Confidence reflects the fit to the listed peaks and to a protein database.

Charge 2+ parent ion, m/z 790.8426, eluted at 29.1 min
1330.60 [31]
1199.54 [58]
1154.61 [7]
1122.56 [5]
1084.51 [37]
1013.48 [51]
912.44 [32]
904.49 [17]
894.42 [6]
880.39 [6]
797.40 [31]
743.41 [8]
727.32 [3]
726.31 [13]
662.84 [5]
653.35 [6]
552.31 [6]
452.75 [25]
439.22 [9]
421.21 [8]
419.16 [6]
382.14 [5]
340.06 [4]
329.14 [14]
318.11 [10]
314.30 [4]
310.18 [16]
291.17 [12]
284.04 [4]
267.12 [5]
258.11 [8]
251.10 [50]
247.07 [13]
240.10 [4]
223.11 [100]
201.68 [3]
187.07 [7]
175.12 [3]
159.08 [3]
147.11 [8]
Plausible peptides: {"SYMDATDGSTIEYK": "99%"}
PTMs: none; Elemental formula: C67H101N15O27S; Calculated monoisotopic mass: 1579.6712 Da; Explained intensity: 77%; Backbone bonds with an ion: 11 of 13; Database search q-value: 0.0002; Neutral mass: 1579.671 Da
Fragment assignments:
147.11: y1
159.08: internal-DA-CO
187.07: internal-DA
223.11: a2
247.07: internal-MD
251.10: b2
310.18: y2
318.11: internal-MDA
382.14: b3
419.16: internal-MDAT
421.21: y3-H2O
439.22: y3
552.31: y4
653.35: y5
797.40: y7
894.42: y8-H2O
912.44: y8
1013.48: y9
1084.51: y10
1199.54: y11
1330.60: y12

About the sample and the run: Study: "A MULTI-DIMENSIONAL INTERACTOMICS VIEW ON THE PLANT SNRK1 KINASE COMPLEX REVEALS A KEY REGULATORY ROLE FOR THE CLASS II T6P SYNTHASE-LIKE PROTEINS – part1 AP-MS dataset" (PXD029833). Source species: Arabidopsis thaliana. Enzymatic digestion was performed using trypsin.